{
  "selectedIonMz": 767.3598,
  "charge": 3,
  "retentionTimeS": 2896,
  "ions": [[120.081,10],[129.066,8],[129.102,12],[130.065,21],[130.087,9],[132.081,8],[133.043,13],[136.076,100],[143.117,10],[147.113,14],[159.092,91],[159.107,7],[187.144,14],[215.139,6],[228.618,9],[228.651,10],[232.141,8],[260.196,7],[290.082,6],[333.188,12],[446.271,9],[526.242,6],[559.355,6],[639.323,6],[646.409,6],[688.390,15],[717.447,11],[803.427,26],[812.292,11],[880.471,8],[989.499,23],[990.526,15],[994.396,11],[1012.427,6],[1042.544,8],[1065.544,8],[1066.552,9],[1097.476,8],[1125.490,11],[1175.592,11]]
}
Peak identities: immonium Y = 136.076; immonium W = 159.092; internal TI-CO = 187.144; internal TI = 215.139; y2 = 232.141; y3 = 333.188; y4 = 446.271; y5 = 559.355; y6 = 688.390; y7 = 803.427; b6 = 812.292; y8 = 989.499; b8-H2O = 994.396; b9 = 1125.490; y9 = 1175.592
Possible sequences:
#1 M[+15.9949]DRDDYVTIWWDEILTGR (confidence 0.99)
Modified residues: oxidation on M1
Calculated monoisotopic mass: 2299.0579 Da
Explained intensity: 60%
Cleavages seen: 9 of 17
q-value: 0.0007
Species: Gallus gallus
Residues whose order the peaks leave open: M1-Y6, V7-I9, G17-R18

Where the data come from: The sample was obtained from Gallus gallus. The sample: material: enrichment culture cell pellet from caecal digesta; treatment: 13C-labelled myo-inositol, 1 mM; dose: 1 mM; time: 8 hour incubation; medium: anaerobic minimal medium, 39 °C. Protease used: trypsin. Fragment spectra were generated by HCD and measured on Q Exactive HF.